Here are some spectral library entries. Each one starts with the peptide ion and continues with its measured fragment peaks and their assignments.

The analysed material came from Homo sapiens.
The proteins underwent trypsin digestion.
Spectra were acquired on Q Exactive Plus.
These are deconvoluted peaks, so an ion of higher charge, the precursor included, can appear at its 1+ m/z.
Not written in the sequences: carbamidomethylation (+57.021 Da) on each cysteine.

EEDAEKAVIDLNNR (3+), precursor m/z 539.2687
631.315 <100> y5, 1076.607 <60>, 854.386 <39> b8-H2O, 744.396 <39> y6, 1001.440 <38>,
403.204 <30> y3, 1357.702 <29> y12, 516.291 <29> y4, 755.321 <27> b7-H2O, 947.432 <23>,
129.102 <20>, 241.081 <17> b2-H2O, 312.074 <14>, 801.361 <14>, 442.264 <14>,
244.165 <14>, 231.097 <11> a2, 175.118 <11> y1, 120.081 <11>, 195.076 <10>,
427.146 <9> b4-H2O, 1491.892 <9>, 136.075 <9>, 158.536 <9>, 555.345 <9>,
737.303 <8>, 201.123 <7> internal ID-CO, 102.055 <7> a1, 556.186 <6> b5-H2O, 301.059 <6>,
356.109 <6> b3-H2O, 409.260 <6>, 914.506 <6> y8, 229.119 <5> internal ID, 634.121 <5>,
299.059 <5>, 417.034 <4>, 843.459 <4> y7, 223.108 <4>, 293.114 <4>,
213.086 <4>, 784.471 <4>, 629.288 <3>, 614.300 <3>, 534.563 <3>,
316.111 <3> internal EDA, 621.843 <3> y11++, 210.025 <3>, 272.170 <3>, 517.281 <3>,
824.163 <3>, 167.056 <3>, 872.378 <3>, 727.383 <3>, 159.076 <2>,
601.527 <2>, 191.118 <2>, 424.254 <2>, 828.294 <2>, 158.565 <2>,
475.214 <2>, 521.802 <2> y9++, 360.106 <2>, 158.549 <2>
Estimated confidence: 0.99